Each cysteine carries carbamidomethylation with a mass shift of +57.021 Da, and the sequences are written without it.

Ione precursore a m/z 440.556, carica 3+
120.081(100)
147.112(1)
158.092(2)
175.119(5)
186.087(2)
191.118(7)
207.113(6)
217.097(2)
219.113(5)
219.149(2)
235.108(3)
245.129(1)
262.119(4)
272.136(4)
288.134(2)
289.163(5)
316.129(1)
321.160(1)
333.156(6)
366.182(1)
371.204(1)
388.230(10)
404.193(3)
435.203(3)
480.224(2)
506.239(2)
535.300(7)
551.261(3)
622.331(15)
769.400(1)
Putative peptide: FAFNAFSFVNR [firm, 99%]
PTMs: none; Formula: C64H86N16O15; Intensity explained: 94%; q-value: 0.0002; Order not shown by the fragments: F1-A2
Peak annotations:
Imm-F: 120.081
y1-NH3: 158.092
y1: 175.119
int. NA: 186.087
a2: 191.118
int. FS-CO: 207.113
int. FS-H2O: 217.097
b2: 219.113
int. FS: 235.108
int. FN: 262.119
y2-NH3: 272.136
y2: 289.163
int. AFN: 333.156
b3: 366.182
y3-NH3: 371.204
y3: 388.230
int. AFNA: 404.193
b4: 480.224
y4: 535.300
b5: 551.261
y5: 622.331
y6: 769.400

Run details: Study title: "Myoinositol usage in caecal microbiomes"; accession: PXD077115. The origin of the sample is Gallus gallus. Cleaved with trypsin. For these measurements the instrument was Q Exactive HF and fragmentation was done by HCD.